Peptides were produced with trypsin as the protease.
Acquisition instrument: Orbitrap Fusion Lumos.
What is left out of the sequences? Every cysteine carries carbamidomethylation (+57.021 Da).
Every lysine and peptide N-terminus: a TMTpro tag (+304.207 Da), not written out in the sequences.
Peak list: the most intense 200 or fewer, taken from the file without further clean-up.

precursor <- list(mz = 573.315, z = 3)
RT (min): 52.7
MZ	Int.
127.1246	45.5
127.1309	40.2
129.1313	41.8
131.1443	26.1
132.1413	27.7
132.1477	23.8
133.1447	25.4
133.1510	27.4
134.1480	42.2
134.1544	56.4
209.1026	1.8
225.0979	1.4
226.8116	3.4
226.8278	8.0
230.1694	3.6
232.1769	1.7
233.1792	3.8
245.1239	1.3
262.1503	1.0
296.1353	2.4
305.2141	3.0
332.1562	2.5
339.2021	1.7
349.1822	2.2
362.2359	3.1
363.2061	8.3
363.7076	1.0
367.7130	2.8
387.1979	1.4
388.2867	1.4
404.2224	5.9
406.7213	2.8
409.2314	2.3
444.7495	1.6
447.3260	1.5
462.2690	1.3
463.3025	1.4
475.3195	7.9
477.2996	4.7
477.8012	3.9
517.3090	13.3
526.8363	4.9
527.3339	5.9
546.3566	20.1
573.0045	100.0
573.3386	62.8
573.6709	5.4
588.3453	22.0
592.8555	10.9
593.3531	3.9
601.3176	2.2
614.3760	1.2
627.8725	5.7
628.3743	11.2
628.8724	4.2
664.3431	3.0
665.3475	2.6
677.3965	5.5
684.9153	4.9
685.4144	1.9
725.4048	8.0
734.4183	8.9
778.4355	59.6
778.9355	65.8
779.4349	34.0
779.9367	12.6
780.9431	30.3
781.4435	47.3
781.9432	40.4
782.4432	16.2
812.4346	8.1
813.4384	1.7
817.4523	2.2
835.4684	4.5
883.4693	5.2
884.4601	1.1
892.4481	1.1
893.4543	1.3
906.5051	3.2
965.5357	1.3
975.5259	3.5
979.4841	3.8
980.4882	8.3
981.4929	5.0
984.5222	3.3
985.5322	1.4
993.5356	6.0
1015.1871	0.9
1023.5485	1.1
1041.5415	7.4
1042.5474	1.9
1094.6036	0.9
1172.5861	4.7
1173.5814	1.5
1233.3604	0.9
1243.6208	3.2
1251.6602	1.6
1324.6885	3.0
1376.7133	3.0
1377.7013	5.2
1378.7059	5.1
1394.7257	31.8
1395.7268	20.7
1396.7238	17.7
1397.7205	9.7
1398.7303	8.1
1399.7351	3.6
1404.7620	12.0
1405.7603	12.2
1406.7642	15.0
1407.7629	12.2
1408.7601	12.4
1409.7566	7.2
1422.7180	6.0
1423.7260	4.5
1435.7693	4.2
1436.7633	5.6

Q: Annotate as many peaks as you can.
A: 134.1544 is reporter, 127.1246 is reporter, 134.1480 is reporter, 129.1313 is reporter, 127.1309 is reporter, 132.1413 is reporter, 133.1510 is reporter, 131.1443 is reporter, 133.1447 is reporter, 132.1477 is reporter, 588.3453 is y6, 546.3566 is b3, 517.3090 is y5, 734.4183 is b5, 363.2061 is y7++, 812.4346 is y8, 725.4048 is y7, 475.3195 is b2, 1041.5415 is y11, 993.5356 is b8, 404.2224 is y4, 677.3965 is b4, 883.4693 is y9, 1172.5861 is y12, 835.4684 is b6, 975.5259 is b8-H2O, 984.5222 is y10, 906.5051 is b7, 1243.6208 is y13, 362.2359 is b1, 305.2141 is cleaved tag, 406.7213 is y8++, 296.1353 is ASH internal, 601.3176 is b10++, 817.4523 is b6-H2O, 1042.5474 is y11 13C, 813.4384 is y8 13C, 1173.5814 is y12 13C, 447.3260 is a2, 387.1979 is y4-NH3, 985.5322 is y10 13C, 965.5357 is a8, 363.7076 is y7++ 13C

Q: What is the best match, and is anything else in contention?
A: GLAMGTASHALGTAR, high, 99%
Likely also present: KSEVMALSSR [z=3] - 262.1503 is y2, 349.1822 is y3, 462.2690 is y4, 664.3431 is y6, 979.4841 is y9